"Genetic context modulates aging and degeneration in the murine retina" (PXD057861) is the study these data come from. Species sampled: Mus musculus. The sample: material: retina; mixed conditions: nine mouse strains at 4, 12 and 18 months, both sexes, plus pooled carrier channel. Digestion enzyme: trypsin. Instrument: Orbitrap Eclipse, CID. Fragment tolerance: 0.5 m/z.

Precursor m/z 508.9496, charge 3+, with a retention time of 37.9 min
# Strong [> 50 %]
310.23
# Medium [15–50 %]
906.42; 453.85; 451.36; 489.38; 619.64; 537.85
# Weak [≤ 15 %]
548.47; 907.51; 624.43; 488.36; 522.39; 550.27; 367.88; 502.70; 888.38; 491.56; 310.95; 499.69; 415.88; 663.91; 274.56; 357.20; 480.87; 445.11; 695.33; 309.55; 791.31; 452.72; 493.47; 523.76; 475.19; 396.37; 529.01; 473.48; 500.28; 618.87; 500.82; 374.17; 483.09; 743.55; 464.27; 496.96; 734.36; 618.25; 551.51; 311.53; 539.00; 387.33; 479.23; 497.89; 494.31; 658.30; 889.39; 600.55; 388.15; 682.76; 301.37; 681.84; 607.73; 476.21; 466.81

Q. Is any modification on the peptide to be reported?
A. Yes. To report: a TMTpro tag on K12.

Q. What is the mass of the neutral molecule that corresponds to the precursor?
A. 1523.827 Da; that is (m/z − 1.00728) times 3.

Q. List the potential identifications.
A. VHLAEPSGDPAK[TMTpro] (confident, 98%)

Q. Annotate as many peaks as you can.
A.
* 310.23 = y3++
* 451.36 = y1
* 453.85 = b9++
* 488.36 = y7++
* 522.39 = y2
* 537.85 = b11++
* 550.27 = b5
* 888.38 = b9-H2O
* 889.39 = b9-H2O 13C
* 906.42 = b9
* 907.51 = b9 13C